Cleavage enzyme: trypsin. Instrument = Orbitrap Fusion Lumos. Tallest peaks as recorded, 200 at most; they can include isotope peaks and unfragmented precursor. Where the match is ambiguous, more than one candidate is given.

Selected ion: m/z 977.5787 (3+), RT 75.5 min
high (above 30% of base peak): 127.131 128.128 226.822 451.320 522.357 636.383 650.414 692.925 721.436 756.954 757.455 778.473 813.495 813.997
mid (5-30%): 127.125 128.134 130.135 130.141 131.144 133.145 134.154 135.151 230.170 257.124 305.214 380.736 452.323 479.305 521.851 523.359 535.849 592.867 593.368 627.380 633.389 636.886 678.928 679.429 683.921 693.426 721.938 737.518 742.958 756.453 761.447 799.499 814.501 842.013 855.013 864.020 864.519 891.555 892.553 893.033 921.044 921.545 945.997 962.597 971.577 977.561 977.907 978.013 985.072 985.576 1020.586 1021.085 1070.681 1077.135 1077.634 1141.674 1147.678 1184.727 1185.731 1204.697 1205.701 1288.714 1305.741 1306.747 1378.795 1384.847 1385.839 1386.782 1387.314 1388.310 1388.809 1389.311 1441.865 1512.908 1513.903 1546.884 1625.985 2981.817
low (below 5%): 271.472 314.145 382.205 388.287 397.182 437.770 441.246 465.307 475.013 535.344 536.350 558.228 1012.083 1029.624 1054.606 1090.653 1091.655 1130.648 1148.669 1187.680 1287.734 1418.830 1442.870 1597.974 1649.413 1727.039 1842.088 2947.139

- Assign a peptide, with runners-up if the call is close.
  1. [+304.2071]-K[+304.2071]GYINSLGALTGGQALQQAK[+304.2071]: 0.99

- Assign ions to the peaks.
  451.320 y_1, 522.357 y_2, 650.414 y_3, 778.473 y_4, 891.555 y_5, 962.597 y_6, 1090.653 y_7, 1147.678 y_8, 1204.697 y_9, 1305.741 y_10, 1418.830 y_11, 1546.884 y_13, 737.518 b_1, 479.305 b_3++, 1070.681 b_4, 535.849 b_4++, 1184.727 b_5, 592.867 b_5++, 636.383 b_6++, 1384.847 b_7, 692.925 b_7++, 1441.865 b_8, 721.436 b_8++, 1512.908 b_9, 756.954 b_9++, 1625.985 b_10, 813.495 b_10++, 1727.039 b_11, 864.020 b_11++, 921.044 b_13++, 985.072 b_14++, 1020.586 b_15++, 1077.135 b_16++, 633.389 y_3-NH3, 761.447 y_4-NH3, 437.770 y_5-NH3++, 1130.648 y_8-NH3, 1187.680 y_9-NH3, 1287.734 y_10-H2O, 1288.714 y_10-NH3, 627.380 b_6-H2O++, 683.921 b_7-H2O++, 855.013 b_11-H2O++, 1012.083 b_15-NH3++, 971.577 parent-H2O+++, 257.124 int. QQ, 314.145 int. GGQA, 441.246 int. QALQ, 305.214 whole tag, 127.125 tag reporter, 127.131 tag reporter, 128.128 tag reporter, 128.134 tag reporter, 130.135 tag reporter, 130.141 tag reporter, 131.144 tag reporter, 133.145 tag reporter, 134.154 tag reporter, 135.151 tag reporter, 452.323 y_1 iso1, 523.359 y_2 iso1, 536.350 b_4++ iso1, 593.368 b_5++ iso1, 636.886 b_6++ iso1, 693.426 b_7++ iso1, 721.938 b_8++ iso1, 757.455 b_9++ iso1, 813.997 b_10++ iso1, 814.501 b_10++ iso2, 864.519 b_11++ iso1, 892.553 y_5 iso1, 921.545 b_13++ iso1, 985.576 b_14++ iso1, 1021.085 b_15++ iso1, 1077.634 b_16++ iso1, 1091.655 y_7 iso1, 1185.731 b_5 iso1, 1205.701 y_9 iso1, 1306.747 y_10 iso1, 1385.839 b_7 iso1, 1442.870 b_8 iso1, 1513.903 b_9 iso1

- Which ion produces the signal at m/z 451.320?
  The m/z 451.320 peak is y_1, meaning the last residue (K), charge 1+.

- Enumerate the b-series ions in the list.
  b1, b3, b4, b5, b6, b7, b8, b9, b10, b11, b13, b14, b15 and b16.

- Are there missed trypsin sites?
  1, namely after K1.